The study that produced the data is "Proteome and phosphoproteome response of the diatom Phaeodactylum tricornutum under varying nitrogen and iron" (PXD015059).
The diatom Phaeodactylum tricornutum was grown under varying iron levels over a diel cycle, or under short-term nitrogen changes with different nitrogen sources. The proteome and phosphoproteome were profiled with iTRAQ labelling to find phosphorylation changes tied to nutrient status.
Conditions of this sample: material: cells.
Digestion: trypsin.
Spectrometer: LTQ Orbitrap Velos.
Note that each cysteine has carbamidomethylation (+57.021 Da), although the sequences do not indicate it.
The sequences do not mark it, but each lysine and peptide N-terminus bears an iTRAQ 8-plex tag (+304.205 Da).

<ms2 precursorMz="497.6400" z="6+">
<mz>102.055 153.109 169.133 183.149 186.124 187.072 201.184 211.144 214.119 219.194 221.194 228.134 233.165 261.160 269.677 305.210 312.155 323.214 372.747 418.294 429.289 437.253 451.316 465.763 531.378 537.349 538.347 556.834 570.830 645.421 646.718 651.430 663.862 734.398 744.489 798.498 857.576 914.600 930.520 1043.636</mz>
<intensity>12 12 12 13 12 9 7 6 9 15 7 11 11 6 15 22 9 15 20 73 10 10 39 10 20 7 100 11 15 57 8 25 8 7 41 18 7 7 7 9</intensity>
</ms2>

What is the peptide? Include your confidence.
IINVIGEPVDEKGPIFLSK
Probability: 99%
Other candidates: n/a

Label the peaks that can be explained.
m/z 102.055: imm(E)
m/z 183.149: internal PI-CO
m/z 186.124: internal NV-CO
m/z 187.072: internal GE
m/z 211.144: internal PI
m/z 214.119: internal NV
m/z 228.134: internal IN
m/z 233.165: internal IF-CO
m/z 261.160: internal IF
m/z 269.677: y2^2
m/z 305.210: intact tag
m/z 312.155: internal PVD
m/z 418.294: b1
m/z 451.316: y1
m/z 531.378: b2
m/z 538.347: y2
m/z 645.421: b3
m/z 646.718: y12^3
m/z 651.430: y3
m/z 734.398: internal DEKG
m/z 744.489: b4
m/z 798.498: y4
m/z 857.576: b5
m/z 914.600: b6
m/z 930.520: internal PVDEKG
m/z 1043.636: b7

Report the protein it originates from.
ATP synthase subunit beta (atpB, B7FS46), residues 111 to 129.

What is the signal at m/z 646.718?
m/z 646.718: y12^3, the last 12 residues (PVDEKGPIFLSK), charge 3+.

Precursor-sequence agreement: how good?
Using the theoretical m/z of 497.6369, one obtains an error of +6.3 ppm.